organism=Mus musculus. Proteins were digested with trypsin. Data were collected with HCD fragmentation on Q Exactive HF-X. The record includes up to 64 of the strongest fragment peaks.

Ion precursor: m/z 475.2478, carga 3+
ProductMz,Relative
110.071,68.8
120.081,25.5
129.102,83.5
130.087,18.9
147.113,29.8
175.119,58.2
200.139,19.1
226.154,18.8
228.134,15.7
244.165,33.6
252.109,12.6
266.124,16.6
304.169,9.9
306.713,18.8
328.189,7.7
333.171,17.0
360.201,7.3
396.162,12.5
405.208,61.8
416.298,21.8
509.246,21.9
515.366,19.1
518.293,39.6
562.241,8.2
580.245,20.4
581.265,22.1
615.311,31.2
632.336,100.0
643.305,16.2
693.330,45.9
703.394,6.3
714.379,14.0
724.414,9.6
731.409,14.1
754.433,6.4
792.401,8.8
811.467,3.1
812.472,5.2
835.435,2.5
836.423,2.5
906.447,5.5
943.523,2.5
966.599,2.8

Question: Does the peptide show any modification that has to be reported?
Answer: No.

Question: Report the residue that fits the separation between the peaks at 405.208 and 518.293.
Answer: The gap is 113.085, which matches leucine or isoleucine (L/I), residue mass 113.084.

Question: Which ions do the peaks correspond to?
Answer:
y1 +R: 175.119
y3 +TE: 405.208
y4 +L: 518.293
y5 +N: 632.336
y6 +V: 731.409
b6: 580.245
b7 +L: 693.330
b8 +V: 792.401
b9 +N: 906.447
y5-NH3: 615.311
y6-NH3: 714.379
b6-H2O: 562.241
int. NL-CO: 200.139
int. NL: 228.134
int. HN: 252.109
int. HNSG: 396.162
Imm-H: 110.071

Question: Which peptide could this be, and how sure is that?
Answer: SPHNSGLVNLTER
Confidence: firm, 99%

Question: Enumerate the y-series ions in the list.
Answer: y1, y3, y4, y5 and y6.

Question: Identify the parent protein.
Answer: Zinc finger protein 462 (Znf462, B1AWL2), residues 351 to 363.

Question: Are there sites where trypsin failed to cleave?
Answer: None.

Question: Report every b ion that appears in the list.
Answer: b6, b7, b8 and b9.